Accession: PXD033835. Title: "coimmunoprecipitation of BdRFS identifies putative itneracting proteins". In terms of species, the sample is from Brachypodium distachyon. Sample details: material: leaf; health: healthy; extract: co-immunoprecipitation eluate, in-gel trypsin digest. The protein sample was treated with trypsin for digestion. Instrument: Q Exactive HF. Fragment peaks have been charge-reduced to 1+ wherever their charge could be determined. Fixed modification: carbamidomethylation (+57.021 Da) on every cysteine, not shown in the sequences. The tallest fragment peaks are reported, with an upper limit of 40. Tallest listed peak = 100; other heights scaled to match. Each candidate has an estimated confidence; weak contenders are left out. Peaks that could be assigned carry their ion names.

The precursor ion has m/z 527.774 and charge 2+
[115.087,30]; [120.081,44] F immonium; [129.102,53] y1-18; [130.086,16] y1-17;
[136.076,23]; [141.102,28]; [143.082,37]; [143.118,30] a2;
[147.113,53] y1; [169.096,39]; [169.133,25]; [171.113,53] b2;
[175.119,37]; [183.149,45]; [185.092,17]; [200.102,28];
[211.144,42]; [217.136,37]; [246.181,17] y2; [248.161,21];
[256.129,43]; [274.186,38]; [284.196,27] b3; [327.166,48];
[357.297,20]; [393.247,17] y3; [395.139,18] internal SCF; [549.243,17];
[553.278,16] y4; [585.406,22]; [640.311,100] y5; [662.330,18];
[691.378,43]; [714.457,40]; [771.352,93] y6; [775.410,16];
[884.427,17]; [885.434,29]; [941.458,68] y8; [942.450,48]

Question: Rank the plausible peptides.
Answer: LGLMSCFVK
Confidence in the match: very strong

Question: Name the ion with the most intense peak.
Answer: m/z 640.311 is y5: the last 5 residues (SCFVK), charge 1+.

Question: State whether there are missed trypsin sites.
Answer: It has none.

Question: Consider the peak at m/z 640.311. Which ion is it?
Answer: At m/z 640.311: y5, corresponding to the last 5 residues (SCFVK), charge 1+.